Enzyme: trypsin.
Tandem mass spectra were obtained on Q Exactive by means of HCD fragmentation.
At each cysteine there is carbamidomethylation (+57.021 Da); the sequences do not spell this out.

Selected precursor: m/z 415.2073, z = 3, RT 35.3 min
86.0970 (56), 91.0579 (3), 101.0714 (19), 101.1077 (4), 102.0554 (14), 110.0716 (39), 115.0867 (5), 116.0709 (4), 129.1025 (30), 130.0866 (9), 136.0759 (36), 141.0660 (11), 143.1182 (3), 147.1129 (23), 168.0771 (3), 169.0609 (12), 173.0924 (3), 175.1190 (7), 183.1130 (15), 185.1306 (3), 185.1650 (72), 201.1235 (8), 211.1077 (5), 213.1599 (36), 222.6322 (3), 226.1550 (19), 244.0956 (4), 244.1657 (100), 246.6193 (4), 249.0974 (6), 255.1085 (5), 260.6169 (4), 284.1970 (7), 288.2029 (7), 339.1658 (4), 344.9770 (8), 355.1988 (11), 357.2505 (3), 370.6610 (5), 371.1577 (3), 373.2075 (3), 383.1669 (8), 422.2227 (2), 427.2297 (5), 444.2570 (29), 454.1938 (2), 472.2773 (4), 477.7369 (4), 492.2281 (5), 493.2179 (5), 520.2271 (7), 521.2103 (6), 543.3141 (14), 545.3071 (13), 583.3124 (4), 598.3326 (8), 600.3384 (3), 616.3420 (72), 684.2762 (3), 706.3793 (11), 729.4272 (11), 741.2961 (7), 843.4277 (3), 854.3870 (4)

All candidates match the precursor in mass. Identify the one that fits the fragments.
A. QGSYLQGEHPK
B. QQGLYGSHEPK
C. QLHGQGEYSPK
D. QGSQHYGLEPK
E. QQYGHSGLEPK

Result: D, QGSQHYGLEPK.

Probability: 0.99
Ion assignments: 244.1657 y2; 86.0970 imm. L/I; 110.0716 imm. H; 136.0759 imm. Y; 129.1025 y1-H2O; 147.1129 y1; 101.0714 a1; 226.1550 y2-H2O; 102.0554 imm. E; 543.3141 y5; 169.0609 b2-NH3; 706.3793 y6; 355.1988 y3-H2O; 130.0866 y1-NH3; 383.1669 b4-H2O; 741.2961 b7-NH3; 520.2271 b5-H2O; 521.2103 b5-NH3; 370.6610 b7-H2O^2; 255.1085 b3-H2O; 101.1077 imm. K; 477.7369 y8-NH3^2; 260.6169 b5-H2O^2; 854.3870 b8-NH3; 373.2075 y3; 843.4277 y7; 168.0771 b2-H2O; 684.2762 b6-NH3; 422.2227 y7^2